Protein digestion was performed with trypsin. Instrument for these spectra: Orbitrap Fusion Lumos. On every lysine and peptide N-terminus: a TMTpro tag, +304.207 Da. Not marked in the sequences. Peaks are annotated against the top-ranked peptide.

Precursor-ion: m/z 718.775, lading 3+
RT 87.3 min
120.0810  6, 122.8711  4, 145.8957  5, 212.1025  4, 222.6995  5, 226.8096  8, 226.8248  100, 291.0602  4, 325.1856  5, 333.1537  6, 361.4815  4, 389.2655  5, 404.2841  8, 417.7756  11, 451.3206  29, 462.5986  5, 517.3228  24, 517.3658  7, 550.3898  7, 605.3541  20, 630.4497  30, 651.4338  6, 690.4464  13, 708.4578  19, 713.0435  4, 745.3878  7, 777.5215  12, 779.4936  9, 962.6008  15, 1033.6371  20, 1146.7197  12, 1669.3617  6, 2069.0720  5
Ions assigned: 120.0810 [imm(F)] | 333.1537 [internal FGQ] | 404.2841 [b1] | 451.3206 [y1] | 517.3658 [b2] | 550.3898 [y2] | 630.4497 [b3] | 651.4338 [y3] | 690.4464 [y4-H2O] | 708.4578 [y4] | 777.5215 [b4] | 779.4936 [y5] | 962.6008 [b6] | 1033.6371 [b7] | 1146.7197 [b8]
Candidate: VLLFGQAIQTAGTVK
Confidence in the match: 99%
Also possible: none close
Mods: only the fixed ones; Chemical formula: C87[13C]14H170N20[15N]4O26; Bonds covered: 12 of 14; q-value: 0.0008; Order not fixed by the main ion series: G5-Q6, Q9-T10